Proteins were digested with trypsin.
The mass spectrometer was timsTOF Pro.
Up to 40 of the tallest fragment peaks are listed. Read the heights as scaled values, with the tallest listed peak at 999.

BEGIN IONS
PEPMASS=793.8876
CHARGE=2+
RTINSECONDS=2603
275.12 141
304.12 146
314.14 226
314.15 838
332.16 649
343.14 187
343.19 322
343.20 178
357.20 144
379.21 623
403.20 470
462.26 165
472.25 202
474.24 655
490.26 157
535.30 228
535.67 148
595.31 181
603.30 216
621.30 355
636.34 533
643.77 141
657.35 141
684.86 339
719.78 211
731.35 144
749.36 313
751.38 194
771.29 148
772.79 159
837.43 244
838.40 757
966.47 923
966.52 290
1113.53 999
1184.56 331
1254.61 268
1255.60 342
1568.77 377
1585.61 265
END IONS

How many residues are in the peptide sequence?
15 residues long.

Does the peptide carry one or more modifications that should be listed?
Yes. Reportable: deamidation on N9.

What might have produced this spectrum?
MSLAAFQSN(+0.98)TGVGFR (confidence 0.99)

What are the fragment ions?
304.12 (SN(+0.98)T internal), 314.15 (b3-H2O), 332.16 (b3), 343.20 (SLAA internal), 379.21 (y3), 403.20 (b4), 474.24 (b5), 535.30 (y5), 603.30 (b6-H2O), 621.30 (b6), 636.34 (y6), 684.86 (y13^2), 731.35 (b7-H2O), 749.36 (b7), 751.38 (y7), 838.40 (y8), 966.47 (y9), 1113.53 (y10), 1184.56 (y11), 1255.60 (y12)

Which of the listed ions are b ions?
b3, b4, b5, b6 and b7.

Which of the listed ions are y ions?
y3, y5, y6, y7, y8, y9, y10, y11, y12 and y13.

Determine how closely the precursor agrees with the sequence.
Calc. m/z 793.8852, error +3.0 ppm.